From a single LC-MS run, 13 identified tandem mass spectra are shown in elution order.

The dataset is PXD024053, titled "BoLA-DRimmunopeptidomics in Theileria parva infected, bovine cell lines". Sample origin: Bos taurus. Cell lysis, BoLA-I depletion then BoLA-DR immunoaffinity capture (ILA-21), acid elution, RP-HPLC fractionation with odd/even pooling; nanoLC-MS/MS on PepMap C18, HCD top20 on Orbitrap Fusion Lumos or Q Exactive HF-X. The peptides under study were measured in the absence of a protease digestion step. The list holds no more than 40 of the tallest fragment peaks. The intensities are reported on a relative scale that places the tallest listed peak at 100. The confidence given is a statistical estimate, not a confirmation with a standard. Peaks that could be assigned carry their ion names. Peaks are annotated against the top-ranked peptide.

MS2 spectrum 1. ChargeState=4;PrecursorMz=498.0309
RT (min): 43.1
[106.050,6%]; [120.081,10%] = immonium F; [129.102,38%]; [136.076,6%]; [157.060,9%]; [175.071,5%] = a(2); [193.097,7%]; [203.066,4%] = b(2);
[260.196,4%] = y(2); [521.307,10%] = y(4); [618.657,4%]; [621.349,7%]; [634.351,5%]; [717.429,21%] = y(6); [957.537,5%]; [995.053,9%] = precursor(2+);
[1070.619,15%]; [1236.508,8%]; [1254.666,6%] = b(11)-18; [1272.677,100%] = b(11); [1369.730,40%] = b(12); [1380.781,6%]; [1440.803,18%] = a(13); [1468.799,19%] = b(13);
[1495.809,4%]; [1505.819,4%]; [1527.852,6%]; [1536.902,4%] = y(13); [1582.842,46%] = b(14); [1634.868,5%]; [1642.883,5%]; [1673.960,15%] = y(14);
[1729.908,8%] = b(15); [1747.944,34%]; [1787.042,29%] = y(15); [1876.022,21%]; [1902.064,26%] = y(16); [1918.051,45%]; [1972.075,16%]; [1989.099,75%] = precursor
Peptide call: SDLHAHKLRVDPVNFKL, 99%
Intensity explained: 64%

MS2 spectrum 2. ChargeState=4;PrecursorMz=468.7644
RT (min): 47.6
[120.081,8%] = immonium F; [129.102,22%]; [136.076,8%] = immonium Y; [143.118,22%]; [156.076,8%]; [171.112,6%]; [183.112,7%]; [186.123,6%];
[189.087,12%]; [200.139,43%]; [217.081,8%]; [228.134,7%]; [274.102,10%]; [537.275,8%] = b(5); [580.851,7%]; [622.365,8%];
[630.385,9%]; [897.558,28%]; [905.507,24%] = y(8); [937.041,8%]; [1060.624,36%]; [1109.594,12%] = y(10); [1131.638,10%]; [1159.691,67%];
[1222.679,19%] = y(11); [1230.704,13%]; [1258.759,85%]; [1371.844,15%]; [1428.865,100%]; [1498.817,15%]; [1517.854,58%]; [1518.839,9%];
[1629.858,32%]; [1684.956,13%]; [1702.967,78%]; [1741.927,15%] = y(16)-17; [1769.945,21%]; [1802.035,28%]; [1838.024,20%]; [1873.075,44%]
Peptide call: LQHGTILGFPKAKIYEG, 90%
Intensity explained: 10%

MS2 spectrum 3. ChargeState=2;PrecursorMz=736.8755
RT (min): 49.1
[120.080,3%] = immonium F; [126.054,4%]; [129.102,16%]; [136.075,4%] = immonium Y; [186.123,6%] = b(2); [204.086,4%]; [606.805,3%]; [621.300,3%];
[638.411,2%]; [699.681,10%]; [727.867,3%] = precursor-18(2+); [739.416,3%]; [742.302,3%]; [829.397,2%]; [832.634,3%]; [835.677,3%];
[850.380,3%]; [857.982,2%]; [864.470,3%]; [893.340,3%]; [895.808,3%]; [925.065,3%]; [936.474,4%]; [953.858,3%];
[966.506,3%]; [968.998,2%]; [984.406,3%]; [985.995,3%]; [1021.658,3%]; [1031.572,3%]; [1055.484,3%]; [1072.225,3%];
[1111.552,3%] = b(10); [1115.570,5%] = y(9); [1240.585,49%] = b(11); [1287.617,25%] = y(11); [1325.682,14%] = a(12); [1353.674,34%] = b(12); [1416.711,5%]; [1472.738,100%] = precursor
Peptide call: GKGDSSIRYFEIT, 90%
Intensity explained: 70%

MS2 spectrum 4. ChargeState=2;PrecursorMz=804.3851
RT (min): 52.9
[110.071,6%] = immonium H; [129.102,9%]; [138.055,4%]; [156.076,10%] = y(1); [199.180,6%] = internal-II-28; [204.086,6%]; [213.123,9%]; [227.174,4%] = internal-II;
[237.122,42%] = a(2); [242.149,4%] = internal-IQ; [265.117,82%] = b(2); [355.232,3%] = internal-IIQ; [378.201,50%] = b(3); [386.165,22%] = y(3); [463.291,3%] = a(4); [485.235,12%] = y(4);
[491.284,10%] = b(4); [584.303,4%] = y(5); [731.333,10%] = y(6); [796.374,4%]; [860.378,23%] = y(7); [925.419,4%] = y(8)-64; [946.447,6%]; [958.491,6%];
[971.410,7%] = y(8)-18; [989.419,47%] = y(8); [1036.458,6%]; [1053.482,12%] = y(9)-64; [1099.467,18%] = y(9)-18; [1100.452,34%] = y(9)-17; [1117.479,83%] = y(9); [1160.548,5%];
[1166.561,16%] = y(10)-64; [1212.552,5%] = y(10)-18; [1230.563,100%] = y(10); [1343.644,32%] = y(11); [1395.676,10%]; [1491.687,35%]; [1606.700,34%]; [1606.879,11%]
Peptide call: TYIIQEEM[Oxidation]VVTEH, 99%
Intensity explained: 82%

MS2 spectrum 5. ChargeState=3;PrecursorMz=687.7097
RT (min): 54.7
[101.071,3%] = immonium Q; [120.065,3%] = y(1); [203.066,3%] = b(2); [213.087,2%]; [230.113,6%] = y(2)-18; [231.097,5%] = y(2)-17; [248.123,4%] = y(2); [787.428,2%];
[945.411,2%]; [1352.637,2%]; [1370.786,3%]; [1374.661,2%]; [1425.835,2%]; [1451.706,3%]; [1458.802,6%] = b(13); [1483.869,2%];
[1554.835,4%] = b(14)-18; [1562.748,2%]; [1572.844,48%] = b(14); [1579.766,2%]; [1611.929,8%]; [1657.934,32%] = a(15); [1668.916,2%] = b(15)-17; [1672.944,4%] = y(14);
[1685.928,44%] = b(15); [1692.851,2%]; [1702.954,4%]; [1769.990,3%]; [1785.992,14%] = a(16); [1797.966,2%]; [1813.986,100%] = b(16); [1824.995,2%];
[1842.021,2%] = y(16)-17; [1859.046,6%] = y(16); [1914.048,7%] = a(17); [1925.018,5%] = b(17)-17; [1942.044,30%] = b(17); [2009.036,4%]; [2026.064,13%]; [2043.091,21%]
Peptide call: SDSVTIFRSRPVINIQQT, 90%
Intensity explained: 80%

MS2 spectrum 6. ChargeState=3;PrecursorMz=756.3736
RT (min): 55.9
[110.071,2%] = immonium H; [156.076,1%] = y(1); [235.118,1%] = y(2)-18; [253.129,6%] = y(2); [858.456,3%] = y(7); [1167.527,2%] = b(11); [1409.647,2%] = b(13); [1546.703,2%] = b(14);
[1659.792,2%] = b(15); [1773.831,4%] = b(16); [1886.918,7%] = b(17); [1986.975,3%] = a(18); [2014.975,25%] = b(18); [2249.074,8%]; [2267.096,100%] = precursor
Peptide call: [Gln->pyro-Glu]-QPGREEGTSLELEHLNLQPH, 90%
Intensity explained: 95%

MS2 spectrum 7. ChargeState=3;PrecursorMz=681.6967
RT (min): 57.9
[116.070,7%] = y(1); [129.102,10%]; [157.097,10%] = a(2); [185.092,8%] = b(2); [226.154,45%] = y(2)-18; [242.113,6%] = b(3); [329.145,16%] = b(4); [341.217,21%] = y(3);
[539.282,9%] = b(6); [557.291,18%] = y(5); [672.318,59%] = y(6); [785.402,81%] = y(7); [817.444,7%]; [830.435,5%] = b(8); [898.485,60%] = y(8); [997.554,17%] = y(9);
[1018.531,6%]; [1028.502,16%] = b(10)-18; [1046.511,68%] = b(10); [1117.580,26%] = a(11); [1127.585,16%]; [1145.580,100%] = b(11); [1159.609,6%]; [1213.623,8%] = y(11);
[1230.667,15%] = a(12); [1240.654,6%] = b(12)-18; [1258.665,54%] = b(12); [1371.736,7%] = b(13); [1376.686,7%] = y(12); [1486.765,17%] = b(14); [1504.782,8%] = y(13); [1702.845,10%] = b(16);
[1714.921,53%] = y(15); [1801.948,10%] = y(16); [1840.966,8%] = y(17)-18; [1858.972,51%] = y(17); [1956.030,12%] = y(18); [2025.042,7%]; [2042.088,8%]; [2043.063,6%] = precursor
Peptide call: SPGSPIKYSEVLLDSEPKP, 99%
Intensity explained: 93%

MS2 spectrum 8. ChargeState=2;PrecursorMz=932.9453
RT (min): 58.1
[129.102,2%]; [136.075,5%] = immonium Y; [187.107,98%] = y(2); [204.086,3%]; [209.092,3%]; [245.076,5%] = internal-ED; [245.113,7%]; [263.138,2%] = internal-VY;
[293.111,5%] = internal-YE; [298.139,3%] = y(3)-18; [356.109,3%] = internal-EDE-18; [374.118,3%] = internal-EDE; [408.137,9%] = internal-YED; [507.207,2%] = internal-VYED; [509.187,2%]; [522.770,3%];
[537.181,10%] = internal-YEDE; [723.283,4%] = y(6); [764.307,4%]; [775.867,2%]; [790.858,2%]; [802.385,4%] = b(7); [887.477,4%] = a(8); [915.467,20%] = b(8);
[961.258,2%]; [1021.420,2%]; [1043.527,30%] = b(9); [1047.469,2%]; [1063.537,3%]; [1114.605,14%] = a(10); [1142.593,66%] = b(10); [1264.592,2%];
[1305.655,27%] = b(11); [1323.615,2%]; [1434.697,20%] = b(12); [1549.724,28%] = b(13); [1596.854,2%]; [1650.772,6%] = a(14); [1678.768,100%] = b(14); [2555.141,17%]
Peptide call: GLDTMRQIQVYEDEPA, 99%
Intensity explained: 88%

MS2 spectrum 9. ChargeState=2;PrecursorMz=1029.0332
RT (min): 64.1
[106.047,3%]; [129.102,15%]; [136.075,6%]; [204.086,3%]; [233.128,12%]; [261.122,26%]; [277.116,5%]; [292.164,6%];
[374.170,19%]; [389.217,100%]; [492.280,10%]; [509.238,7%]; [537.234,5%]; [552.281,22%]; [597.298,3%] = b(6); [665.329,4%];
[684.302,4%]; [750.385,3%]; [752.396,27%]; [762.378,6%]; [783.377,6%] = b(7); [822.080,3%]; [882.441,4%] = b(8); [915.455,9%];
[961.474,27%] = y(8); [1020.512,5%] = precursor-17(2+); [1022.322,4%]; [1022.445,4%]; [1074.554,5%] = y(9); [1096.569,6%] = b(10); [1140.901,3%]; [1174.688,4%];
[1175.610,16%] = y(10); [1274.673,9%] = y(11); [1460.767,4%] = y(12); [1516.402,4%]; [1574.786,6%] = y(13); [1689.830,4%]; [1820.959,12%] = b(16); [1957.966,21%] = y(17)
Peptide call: VPTGQNWVTIPREQLTMS, 90%
Intensity explained: 28%

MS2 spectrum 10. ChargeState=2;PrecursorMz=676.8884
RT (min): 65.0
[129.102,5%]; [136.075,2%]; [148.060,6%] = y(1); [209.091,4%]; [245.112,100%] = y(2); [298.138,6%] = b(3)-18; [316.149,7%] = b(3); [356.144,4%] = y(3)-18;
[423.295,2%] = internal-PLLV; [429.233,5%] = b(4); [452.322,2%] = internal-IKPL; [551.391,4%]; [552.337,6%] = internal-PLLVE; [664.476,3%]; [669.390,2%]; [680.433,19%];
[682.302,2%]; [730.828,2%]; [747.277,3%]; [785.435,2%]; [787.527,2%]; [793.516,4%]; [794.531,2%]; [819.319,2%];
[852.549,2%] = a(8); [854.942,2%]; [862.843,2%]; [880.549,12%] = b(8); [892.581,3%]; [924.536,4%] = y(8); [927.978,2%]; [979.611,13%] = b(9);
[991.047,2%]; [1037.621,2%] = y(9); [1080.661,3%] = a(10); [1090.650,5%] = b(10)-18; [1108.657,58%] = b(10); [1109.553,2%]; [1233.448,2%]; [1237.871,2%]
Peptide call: DTVIKPLLVEPE, 99%
Intensity explained: 75%

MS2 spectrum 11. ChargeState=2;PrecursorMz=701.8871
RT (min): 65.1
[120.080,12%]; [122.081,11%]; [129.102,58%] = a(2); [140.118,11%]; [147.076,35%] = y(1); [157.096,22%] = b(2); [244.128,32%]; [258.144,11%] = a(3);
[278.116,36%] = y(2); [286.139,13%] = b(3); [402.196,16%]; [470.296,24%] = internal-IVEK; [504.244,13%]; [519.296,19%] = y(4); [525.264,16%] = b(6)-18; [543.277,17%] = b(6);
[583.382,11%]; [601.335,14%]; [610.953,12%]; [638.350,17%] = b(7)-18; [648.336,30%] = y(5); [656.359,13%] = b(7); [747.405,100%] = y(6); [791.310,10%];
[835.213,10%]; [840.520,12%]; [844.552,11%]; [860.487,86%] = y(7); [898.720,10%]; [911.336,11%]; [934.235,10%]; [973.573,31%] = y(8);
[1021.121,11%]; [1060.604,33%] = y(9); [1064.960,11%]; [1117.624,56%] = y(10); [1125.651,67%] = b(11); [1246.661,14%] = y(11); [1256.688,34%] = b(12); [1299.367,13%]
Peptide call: GVEGSLIVEKIMQ, 99%
Intensity explained: 75%

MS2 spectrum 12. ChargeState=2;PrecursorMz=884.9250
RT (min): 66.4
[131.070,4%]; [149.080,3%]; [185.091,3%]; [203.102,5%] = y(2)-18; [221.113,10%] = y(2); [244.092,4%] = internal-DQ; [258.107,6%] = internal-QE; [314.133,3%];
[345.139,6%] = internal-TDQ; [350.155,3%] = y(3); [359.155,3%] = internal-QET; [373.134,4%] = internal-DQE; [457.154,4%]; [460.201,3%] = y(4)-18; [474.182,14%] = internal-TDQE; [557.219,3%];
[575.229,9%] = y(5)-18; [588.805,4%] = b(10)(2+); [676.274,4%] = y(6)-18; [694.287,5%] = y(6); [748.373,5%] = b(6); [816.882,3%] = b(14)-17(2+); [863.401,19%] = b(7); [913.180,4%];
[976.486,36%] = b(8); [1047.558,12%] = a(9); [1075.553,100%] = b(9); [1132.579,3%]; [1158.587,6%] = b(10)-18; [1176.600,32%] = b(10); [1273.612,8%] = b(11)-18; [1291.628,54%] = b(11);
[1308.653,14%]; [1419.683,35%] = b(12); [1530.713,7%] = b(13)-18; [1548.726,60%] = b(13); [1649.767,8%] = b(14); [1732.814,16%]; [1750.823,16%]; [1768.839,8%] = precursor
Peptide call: APFRFEDLVTDQETT, 99%
Intensity explained: 87%

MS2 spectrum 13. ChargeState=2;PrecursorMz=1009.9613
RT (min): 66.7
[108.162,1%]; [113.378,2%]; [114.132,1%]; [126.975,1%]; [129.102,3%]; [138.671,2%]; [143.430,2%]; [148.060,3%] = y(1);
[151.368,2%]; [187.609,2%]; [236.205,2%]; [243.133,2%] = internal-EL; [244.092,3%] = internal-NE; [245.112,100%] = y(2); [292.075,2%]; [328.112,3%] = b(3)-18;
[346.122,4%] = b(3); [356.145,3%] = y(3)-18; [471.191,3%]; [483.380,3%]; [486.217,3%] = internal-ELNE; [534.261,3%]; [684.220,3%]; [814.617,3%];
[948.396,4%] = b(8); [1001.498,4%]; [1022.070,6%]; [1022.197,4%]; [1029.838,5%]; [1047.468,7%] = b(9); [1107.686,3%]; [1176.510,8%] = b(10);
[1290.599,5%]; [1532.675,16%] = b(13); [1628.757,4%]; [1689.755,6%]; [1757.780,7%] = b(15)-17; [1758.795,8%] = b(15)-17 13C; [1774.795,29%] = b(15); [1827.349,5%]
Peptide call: DTEVDMKEVELNELEPE, 90%
Intensity explained: 72%